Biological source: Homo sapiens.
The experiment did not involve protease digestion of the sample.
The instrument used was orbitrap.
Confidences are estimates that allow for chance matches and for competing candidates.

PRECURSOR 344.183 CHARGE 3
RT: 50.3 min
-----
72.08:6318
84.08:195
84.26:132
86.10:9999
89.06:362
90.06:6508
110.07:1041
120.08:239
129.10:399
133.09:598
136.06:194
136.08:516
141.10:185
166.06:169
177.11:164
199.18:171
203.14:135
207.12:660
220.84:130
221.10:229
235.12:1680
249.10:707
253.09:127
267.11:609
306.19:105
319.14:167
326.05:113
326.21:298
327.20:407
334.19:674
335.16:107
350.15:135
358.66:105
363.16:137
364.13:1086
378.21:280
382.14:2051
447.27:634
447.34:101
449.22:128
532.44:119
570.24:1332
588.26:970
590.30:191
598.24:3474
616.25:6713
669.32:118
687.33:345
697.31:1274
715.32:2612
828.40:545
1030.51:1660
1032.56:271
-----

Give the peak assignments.
y1: 90.06
y2: 203.14
b2: 267.11
b3: 382.14
b5: 616.25
b6: 715.32
b7: 828.40
b2-H2O: 249.10
b3-H2O: 364.13
b5-H2O: 598.24
b6-H2O: 697.31
a5: 588.26
a6: 687.33
internal-PH-CO: 207.12
internal-PH: 235.12
internal-HD: 253.09
internal-PHV: 334.19
internal-HDP: 350.15
internal-PHVL: 447.27
imm(V): 72.08
imm(L/I): 86.10
imm(H): 110.07

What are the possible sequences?
EHDPHVLLA (high, 99%)

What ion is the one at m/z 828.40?
The identity of the m/z 828.40 peak is b7: the first 7 residues (EHDPHVL), charge 1+.

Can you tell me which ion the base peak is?
The peak at m/z 86.10 is assigned to imm(L/I), which represents the immonium ion of leucine or isoleucine.

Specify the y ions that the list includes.
y1 and y2.

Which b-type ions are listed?
b2, b3, b5, b6 and b7.